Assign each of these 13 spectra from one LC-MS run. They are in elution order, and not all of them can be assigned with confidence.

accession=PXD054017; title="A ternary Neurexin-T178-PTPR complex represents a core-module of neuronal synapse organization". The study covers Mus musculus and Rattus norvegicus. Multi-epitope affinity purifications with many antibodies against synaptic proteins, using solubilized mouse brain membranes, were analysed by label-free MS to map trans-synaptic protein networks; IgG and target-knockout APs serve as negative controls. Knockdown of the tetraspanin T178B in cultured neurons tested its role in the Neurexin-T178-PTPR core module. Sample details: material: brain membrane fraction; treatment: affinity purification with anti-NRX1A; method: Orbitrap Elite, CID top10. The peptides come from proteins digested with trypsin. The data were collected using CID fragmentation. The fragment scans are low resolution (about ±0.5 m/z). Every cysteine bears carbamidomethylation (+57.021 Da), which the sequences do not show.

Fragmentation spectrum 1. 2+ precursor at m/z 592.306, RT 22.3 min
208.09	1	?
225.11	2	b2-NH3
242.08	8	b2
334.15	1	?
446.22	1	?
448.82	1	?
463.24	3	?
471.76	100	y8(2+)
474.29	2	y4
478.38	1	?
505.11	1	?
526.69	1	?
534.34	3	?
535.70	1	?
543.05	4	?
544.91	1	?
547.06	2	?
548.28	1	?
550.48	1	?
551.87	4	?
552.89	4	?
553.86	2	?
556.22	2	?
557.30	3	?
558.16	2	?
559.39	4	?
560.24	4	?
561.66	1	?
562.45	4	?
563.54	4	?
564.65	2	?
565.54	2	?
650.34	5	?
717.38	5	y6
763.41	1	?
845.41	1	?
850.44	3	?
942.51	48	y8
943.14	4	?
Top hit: LQPQS(fo)QPTTR
Confidence: fair, 80%

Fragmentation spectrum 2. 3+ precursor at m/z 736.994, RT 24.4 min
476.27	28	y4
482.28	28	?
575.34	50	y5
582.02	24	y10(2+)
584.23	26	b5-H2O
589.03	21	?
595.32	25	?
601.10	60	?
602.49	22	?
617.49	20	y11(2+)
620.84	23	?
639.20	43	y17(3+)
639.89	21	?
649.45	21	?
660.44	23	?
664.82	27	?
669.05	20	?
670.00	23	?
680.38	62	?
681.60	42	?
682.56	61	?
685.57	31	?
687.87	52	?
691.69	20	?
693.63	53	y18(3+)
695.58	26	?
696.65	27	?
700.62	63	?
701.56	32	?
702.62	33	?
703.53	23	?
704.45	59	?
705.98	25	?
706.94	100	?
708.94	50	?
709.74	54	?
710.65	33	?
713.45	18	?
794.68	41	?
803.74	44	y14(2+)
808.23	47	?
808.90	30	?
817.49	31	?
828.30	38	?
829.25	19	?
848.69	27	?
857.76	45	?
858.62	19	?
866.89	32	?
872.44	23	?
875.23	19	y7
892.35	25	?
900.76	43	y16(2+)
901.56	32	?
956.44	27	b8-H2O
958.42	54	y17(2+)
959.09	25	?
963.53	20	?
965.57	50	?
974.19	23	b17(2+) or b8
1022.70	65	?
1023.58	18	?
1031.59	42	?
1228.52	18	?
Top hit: EYDGHEDKAAESHYVSQNK at M+2
Confidence: fair, 80%
Alternatives: EYDGHEDKAAESHYVSQN(deam)K at M+1 (speculative, 15%)
A deamidated peptide is hard to tell from a heavier isotope of the unmodified one.
Source protein: Angiomotin-like protein 1 (Amotl1, Q9D4H4)

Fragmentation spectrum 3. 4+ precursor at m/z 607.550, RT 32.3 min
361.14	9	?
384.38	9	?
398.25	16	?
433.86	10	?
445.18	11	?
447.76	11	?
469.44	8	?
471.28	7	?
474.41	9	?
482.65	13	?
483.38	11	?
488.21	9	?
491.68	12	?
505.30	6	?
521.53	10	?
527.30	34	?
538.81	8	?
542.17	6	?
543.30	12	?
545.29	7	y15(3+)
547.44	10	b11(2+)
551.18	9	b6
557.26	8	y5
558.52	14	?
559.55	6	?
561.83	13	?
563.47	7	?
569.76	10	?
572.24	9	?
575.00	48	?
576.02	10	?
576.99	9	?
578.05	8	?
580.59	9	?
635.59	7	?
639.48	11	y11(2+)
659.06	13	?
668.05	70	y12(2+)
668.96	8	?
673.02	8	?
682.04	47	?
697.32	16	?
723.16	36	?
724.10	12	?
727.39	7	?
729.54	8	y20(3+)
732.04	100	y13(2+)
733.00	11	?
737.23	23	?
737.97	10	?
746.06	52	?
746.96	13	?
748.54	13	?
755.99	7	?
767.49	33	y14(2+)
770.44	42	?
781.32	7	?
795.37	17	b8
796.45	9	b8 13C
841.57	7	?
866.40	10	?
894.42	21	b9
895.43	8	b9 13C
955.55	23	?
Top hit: SPGPPS(fo)PM(ox)VAQGTQTPHRPSTPR
Confidence: speculative, 25%
Alternatives: (fo)-SPGPPSPM(ox)VAQGTQTPHRPSTPR (speculative, 25%); S(fo)PGPPSPM(ox)VAQGTQTPHRPSTPR (speculative, 25%)
Positional isomers that this scan does not fully resolve.

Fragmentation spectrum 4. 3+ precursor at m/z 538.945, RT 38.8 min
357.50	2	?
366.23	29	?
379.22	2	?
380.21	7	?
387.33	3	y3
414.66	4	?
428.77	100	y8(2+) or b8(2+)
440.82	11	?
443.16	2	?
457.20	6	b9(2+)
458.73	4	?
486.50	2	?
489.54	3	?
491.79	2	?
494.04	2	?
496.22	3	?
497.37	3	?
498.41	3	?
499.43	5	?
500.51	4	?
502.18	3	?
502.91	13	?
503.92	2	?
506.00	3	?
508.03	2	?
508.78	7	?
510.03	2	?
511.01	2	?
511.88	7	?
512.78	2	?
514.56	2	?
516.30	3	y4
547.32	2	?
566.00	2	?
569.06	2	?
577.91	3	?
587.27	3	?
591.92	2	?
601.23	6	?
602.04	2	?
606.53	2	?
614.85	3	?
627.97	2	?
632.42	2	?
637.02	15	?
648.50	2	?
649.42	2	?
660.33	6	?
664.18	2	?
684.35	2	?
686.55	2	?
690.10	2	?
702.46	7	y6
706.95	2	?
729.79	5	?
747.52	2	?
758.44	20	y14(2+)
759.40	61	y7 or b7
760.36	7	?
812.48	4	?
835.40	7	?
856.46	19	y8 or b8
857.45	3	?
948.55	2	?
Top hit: VGGREPYPGS(fo)AEVIR
Confidence: good, 90%
Share of listed intensity explained: 49%
Cleavages seen: 4 of 14

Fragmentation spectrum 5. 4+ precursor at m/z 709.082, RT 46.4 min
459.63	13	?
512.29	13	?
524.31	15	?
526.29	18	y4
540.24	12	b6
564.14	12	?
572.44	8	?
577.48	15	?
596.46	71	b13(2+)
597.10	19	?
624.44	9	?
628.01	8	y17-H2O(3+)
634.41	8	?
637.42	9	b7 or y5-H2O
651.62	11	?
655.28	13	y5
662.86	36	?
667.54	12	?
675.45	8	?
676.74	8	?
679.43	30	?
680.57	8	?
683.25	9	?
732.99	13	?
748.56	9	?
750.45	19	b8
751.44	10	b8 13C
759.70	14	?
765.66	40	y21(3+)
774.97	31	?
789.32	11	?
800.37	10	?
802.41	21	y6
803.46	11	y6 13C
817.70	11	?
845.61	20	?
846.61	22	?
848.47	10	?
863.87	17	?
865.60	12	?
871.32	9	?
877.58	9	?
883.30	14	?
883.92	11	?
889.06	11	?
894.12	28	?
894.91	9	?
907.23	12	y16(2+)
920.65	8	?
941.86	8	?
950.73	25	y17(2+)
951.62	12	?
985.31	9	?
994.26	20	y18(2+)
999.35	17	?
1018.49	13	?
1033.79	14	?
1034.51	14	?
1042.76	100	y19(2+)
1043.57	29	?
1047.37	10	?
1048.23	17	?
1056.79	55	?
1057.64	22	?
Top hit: (fo)-APQSGAPLPSSGNEQHSSASIFEHVDR
Confidence: tentative, 50%
Alternatives: APQS(fo)GAPLPSSGNEQHSSASIFEHVDR (speculative, 30%)
Positional isomers that this scan does not fully resolve.

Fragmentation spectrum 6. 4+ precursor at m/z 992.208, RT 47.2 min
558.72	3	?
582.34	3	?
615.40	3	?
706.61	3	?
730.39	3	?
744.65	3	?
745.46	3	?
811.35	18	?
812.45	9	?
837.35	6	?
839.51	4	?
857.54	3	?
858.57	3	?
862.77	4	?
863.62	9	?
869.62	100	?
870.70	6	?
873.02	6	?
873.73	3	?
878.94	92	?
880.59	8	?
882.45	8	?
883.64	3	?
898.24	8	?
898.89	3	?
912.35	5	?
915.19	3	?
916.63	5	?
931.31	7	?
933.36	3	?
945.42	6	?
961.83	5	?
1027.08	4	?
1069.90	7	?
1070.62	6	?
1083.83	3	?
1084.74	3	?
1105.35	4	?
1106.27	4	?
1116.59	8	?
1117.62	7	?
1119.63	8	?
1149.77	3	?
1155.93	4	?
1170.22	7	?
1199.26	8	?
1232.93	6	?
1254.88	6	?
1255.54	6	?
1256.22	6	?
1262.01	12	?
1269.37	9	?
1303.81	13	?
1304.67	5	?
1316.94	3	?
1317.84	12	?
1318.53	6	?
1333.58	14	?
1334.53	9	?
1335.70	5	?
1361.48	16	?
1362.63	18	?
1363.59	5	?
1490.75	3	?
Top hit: no confident match

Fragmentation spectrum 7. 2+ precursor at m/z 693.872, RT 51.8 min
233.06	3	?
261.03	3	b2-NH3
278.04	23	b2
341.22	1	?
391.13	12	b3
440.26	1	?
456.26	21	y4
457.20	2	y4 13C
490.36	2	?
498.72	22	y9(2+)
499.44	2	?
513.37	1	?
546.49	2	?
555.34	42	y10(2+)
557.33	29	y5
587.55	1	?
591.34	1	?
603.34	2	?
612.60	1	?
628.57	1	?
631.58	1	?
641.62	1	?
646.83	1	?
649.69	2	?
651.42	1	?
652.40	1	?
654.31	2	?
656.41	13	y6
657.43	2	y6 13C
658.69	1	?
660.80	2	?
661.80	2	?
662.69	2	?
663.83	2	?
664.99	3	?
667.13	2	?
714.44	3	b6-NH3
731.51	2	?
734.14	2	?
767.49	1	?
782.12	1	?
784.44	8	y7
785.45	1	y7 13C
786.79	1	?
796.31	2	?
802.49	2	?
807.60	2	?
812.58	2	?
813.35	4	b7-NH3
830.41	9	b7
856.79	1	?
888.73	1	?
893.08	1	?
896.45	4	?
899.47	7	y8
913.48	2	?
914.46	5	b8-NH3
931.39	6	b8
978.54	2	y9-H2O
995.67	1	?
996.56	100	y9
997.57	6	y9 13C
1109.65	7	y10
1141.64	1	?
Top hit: YNLPN(deam)QVTPLAR
Confidence: good, 95%
Share of listed intensity explained: 82%
Cleavages seen: 7 of 11

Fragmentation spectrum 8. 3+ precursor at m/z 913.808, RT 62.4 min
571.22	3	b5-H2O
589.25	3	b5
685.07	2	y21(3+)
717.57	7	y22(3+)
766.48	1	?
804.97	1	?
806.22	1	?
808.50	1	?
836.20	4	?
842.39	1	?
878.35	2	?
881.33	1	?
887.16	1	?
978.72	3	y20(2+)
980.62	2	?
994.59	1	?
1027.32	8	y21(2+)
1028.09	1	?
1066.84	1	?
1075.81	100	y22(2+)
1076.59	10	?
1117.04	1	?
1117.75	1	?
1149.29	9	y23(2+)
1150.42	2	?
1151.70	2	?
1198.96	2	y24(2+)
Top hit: TLQVM(ox)PPPAPGPLLASWHGGTGTSPPR at M+1
Confidence: tentative, 60%

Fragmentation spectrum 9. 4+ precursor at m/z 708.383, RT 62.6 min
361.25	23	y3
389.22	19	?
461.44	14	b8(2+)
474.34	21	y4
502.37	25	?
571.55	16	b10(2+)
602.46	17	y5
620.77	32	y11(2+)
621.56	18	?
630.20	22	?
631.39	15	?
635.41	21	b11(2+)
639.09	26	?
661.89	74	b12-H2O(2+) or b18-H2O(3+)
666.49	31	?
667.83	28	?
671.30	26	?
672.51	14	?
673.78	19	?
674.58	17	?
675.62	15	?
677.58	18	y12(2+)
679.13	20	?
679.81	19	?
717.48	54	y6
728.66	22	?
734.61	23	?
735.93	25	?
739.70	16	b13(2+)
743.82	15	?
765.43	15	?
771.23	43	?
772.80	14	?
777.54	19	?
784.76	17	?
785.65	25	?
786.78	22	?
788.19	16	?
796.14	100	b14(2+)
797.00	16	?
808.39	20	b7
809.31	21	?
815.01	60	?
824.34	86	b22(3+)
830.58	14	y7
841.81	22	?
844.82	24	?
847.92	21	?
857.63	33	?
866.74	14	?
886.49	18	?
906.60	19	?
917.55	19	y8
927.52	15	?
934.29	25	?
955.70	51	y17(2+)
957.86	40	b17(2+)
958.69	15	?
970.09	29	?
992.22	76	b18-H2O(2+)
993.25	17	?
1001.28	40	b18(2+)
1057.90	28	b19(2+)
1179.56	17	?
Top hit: KKPDPLEIGYQAHLPPESLS(fo)QLVSR
Confidence: tentative, 50%
Alternatives: KKPDPLEIGYQAHLPPESLSQLVS(fo)R (speculative, 35%)
Positional isomers that this scan does not fully resolve.

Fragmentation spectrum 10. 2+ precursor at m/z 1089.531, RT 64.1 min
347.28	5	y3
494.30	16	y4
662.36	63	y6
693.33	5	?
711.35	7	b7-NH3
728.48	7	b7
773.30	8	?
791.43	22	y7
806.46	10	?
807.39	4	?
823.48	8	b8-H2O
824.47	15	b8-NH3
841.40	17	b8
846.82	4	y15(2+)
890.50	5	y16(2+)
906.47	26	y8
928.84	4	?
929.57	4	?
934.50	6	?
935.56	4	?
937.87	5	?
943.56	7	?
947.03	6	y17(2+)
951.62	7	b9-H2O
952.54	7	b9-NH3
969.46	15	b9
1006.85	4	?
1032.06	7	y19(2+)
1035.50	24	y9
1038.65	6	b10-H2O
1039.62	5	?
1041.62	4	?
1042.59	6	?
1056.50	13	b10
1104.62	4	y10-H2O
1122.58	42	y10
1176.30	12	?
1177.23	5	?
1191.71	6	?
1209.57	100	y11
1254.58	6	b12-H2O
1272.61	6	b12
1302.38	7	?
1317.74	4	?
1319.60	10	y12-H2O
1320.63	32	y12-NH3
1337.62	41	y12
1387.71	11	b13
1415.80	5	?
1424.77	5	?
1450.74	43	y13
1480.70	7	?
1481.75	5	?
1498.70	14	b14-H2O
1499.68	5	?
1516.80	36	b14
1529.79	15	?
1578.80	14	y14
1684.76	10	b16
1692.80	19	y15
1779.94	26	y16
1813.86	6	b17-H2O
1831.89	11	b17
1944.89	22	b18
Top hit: N(deam)GLLSNQLQSSEDEPAFISK
Confidence: firm, 98%
Share of listed intensity explained: 83%
Cleavages seen: 16 of 19
Source protein: A-type voltage-gated potassium channel KCND2 (Kcnd2, Q9Z0V2)

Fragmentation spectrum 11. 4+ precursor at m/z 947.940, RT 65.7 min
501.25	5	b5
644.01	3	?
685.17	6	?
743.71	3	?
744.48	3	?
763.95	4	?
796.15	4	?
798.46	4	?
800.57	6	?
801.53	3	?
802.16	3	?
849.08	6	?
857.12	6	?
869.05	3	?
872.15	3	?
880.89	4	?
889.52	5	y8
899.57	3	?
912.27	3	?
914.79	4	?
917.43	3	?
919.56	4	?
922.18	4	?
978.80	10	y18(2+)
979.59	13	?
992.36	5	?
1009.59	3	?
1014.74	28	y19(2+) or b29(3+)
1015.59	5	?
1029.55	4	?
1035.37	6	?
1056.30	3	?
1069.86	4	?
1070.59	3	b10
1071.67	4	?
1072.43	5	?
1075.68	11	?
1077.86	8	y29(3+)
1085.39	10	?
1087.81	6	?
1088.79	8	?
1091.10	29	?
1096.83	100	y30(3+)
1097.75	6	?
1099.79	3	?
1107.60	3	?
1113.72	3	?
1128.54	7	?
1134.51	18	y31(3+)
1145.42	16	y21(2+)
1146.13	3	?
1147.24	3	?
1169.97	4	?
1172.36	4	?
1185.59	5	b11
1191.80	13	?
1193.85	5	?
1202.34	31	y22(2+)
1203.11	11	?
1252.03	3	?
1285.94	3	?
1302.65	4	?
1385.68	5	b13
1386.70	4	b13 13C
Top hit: DTGNIGQERVDTVNNM(ox)ADELINSGHSDAATIAEWK at M+1
Confidence: speculative, 30%
Alternatives: DTGNIGQERVDTVNNM(ox)ADELIN(deam)SGHSDAATIAEWK (speculative, 30%); DTGNIGQERVDTVNN(deam)M(ox)ADELINSGHSDAATIAEWK (speculative, 15%); DTGNIGQERVDTVN(deam)NM(ox)ADELINSGHSDAATIAEWK (speculative, 10%)

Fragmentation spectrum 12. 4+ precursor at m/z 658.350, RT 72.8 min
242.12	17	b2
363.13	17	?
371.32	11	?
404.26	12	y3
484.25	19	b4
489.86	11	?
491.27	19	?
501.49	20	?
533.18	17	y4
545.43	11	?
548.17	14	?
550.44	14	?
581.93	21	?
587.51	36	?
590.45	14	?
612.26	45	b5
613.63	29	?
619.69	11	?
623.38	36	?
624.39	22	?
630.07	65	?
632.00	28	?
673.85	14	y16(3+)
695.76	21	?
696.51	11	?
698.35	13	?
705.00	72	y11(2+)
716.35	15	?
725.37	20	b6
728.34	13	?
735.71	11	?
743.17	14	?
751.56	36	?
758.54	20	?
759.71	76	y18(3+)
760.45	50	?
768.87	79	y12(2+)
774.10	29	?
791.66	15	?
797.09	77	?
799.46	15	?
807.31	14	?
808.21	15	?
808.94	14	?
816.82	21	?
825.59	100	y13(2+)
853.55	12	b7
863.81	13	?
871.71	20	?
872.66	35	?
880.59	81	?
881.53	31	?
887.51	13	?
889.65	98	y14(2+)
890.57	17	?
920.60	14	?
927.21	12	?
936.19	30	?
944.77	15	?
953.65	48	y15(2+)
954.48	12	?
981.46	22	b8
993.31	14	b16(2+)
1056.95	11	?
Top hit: LQLEQIQQLQQQLHQQLEEQK
Confidence: firm, 99%
Share of listed intensity explained: 38%
Cleavages seen: 12 of 20

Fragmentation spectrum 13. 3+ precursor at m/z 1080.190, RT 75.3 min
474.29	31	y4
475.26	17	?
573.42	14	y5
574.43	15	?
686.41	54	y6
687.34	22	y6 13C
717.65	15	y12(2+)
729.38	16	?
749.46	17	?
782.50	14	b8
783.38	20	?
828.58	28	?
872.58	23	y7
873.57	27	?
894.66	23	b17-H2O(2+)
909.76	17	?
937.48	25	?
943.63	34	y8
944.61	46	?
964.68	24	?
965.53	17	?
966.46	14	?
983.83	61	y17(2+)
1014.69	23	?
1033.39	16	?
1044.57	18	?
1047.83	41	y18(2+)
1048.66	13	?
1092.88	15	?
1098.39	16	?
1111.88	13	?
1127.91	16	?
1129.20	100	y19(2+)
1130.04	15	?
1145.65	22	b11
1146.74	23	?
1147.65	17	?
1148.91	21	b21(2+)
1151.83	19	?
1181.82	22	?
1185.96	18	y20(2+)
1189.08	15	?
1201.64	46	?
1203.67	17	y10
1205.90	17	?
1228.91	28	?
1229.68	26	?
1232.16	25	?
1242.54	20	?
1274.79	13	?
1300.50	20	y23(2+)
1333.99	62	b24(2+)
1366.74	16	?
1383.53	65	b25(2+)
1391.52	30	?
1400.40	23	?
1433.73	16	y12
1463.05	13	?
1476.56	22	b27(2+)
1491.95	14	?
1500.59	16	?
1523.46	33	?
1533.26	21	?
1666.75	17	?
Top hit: AQQLAQAASLYQFQADAN(deam)DMEAWLVDALR
Confidence: good, 85%
Share of listed intensity explained: 44%
Cleavages seen: 14 of 28
Source protein: Spectrin beta chain (Sptbn2, Q68FG2)